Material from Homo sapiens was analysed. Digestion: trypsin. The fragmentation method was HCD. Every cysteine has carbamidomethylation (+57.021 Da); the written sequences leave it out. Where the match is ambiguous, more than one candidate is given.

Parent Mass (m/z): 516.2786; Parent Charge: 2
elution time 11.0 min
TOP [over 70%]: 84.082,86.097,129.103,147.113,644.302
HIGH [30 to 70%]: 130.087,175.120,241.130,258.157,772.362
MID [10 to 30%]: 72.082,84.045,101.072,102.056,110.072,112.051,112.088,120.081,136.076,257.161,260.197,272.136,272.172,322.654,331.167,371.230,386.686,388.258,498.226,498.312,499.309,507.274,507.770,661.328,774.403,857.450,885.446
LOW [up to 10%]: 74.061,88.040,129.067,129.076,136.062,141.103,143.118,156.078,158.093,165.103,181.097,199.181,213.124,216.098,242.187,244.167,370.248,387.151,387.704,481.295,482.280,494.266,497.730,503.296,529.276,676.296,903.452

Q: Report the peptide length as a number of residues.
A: Residue count: 9.

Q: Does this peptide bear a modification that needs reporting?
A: The answer is no.

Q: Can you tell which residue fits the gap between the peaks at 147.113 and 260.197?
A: The difference is 113.084, which corresponds to leucine or isoleucine (L/I), residue mass 113.084.

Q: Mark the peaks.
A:
147.113 → y1 +K
260.197 → y2 +L
388.258 → y3 +Q
774.403 → y7
387.704 → y7^2
258.157 → b2 +TR
529.276 → b5 +PSS
644.302 → b6 +D
322.654 → b6^2
772.362 → b7 +Q
386.686 → b7^2
885.446 → b8 +L
129.103 → y1-H2O
130.087 → y1-NH3
242.187 → y2-H2O
370.248 → y3-H2O
371.230 → y3-NH3
241.130 → b2-NH3
74.061 → a1
857.450 → a8
507.274 → prec-H2O^2
507.770 → prec-NH3^2
387.151 → internal PSSD
84.045 → Q-NH3 immonium
84.082 → K-NH3 immonium
86.097 → L/I immonium
88.040 → D immonium
101.072 → Q immonium
112.088 → R-NH3 immonium

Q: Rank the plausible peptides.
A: TRPSSDQLK (99%)

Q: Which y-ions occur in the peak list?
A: y1, y2, y3 and y7.

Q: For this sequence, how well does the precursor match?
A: By calculation the m/z is 516.2776, which means an error of +1.9 ppm.

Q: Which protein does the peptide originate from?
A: Spartin (SPART, Q8N0X7), residues 354 to 362.